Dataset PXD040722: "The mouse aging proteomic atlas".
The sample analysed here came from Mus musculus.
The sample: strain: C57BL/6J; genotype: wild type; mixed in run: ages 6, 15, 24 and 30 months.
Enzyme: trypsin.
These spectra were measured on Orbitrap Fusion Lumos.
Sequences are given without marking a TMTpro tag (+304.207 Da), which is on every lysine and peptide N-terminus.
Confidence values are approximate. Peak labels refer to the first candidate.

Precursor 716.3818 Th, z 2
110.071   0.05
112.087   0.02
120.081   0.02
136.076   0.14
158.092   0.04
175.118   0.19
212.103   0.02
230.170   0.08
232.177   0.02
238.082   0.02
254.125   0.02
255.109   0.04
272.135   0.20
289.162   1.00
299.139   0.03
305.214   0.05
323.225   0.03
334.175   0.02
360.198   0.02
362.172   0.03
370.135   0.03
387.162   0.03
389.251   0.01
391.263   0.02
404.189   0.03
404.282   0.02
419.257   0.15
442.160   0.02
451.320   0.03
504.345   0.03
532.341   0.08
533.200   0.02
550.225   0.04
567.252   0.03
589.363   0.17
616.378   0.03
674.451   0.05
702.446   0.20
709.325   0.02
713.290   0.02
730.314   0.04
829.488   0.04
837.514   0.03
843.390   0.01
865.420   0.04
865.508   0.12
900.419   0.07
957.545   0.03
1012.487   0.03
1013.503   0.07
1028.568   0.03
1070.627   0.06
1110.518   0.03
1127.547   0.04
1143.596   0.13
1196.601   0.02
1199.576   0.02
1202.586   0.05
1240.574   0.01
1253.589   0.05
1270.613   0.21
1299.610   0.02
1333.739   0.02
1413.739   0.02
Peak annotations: 175.118 [y(1) +R]; 289.162 [y(2) +N]; 404.189 [y(3) +D]; 567.252 [y(4) +Y]; 730.314 [y(5) +Y]; 843.390 [y(6) +L]; 900.419 [y(7) +G]; 1013.503 [y(8) +L]; 419.257 [b(1) +N]; 532.341 [b(2) +L]; 589.363 [b(3) +G]; 702.446 [b(4) +L]; 865.508 [b(5) +Y]; 1028.568 [b(6) +Y]; 1143.596 [b(7) +D]; 158.092 [y(1)-NH3]; 272.135 [y(2)-NH3]; 387.162 [y(3)-NH3]; 550.225 [y(4)-NH3]; 713.290 [y(5)-NH3]; 391.263 [a(1)]; 504.345 [a(2)]; 674.451 [a(4)]; 837.514 [a(5)]; 334.175 [int(GLY)]; 442.160 [int(YYD)]; 112.087 [imm. R-NH3]; 136.076 [imm. Y]; 305.214 [tag ion]
Hits:
#1 NLGLYYDNR	almost certain
Cleavages seen: 8 of 8
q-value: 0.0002
Order taken from the database: none